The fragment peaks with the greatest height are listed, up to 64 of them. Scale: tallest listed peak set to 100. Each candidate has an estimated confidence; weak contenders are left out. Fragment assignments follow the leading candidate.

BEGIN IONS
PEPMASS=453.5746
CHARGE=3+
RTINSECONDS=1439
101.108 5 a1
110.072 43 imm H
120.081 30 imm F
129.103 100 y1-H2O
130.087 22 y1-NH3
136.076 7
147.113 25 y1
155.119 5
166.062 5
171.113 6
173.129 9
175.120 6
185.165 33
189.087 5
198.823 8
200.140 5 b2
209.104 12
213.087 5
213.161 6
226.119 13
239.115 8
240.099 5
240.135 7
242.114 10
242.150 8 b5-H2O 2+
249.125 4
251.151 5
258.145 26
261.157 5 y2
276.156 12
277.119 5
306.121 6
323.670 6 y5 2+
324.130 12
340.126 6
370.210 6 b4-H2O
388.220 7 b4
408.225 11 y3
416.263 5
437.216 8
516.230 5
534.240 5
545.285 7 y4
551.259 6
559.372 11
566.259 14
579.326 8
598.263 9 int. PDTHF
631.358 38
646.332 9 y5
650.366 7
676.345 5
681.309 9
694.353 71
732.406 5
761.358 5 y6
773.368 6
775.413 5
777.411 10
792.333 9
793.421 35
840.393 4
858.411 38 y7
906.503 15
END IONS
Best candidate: KATSIPDTHFNK
Probability: 99%
Other contenders: none found
PTMs: none; Bond coverage: 9 of 11; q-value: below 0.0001; Neutral mass: 1357.702 Da
Probably co-isolated: HADLNKFEEEK/3 at m/z 453.89, with 209.10: b2, 276.16: y2, 324.13: b3, 437.22: b4, 534.24: y4, 551.26: b5, 681.31: y5

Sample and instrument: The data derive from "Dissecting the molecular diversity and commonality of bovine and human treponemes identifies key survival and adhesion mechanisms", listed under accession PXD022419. Sample conditions: organism: Treponema phagedenis; material: cell pellet. Proteolytic enzyme: trypsin. Acquisition instrument: Q Exactive.